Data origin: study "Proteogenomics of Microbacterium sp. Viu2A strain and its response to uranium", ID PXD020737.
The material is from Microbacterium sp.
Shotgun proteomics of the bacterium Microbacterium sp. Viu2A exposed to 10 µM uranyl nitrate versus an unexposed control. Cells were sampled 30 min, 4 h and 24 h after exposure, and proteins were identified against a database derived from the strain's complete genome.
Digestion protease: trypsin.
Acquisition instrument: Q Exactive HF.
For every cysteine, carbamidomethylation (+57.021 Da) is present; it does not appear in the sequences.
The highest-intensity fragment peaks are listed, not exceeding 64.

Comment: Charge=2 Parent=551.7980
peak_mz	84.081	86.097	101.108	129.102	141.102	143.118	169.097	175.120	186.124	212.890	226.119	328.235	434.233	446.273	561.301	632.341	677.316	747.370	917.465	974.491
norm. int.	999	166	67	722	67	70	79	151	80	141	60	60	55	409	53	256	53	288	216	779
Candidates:
- KGGIDADGLTR (99%)
Formula: C45H79N15O17 | Calculated monoisotopic mass: 1101.5778 Da | Mass error: +3.3 ppm | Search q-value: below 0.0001 | Measured neutral mass: 1101.581 Da | Residues whose order the peaks leave open: G3-I4, G8-T10
Annotation: K-NH3 immonium at 84.081; y10+ at 974.491; y4+ at 446.273; y7+ at 747.370; y6+ at 632.341; y9+ at 917.465; L/I immonium at 86.097; y1+ at 175.120; b2+ at 186.124; b2-NH3+ at 169.097; a1+ at 101.108; b3-NH3+ at 226.119; y5+ at 561.301